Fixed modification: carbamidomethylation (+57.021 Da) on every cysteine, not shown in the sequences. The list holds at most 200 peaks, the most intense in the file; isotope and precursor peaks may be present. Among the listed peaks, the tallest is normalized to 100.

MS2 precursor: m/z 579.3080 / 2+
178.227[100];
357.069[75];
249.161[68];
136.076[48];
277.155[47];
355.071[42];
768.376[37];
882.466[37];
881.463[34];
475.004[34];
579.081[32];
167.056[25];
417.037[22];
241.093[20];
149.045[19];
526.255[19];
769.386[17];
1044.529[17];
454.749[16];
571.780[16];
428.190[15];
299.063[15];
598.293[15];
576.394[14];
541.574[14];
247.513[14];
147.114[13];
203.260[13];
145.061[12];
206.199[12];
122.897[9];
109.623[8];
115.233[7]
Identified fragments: 147.114 y1 | 526.255 y4 | 768.376 y6 | 881.463 y7 | 1044.529 y8 | 277.155 b2 | 882.466 b7 | 249.161 a2 | 136.076 imm Y | 769.386 y6 13C
Likeliest peptide: IYILESYEK
Match confidence: secure
Close rivals: none found
Formula: C55H84N10O17; Monoisotopic mass: 1156.6016 Da; Precursor error: -0.1 ppm; Share of listed intensity explained: 38%; Cleavages seen: 6 of 8; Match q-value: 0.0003; Taxon: Plasmodium berghei

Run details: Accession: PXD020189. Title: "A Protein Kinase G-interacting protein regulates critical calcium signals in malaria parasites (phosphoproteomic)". This sample is of Plasmodium berghei ANKA origin. Conditions of this sample: strain: ANKA. The protease here was trypsin. Measured on Orbitrap Fusion Lumos.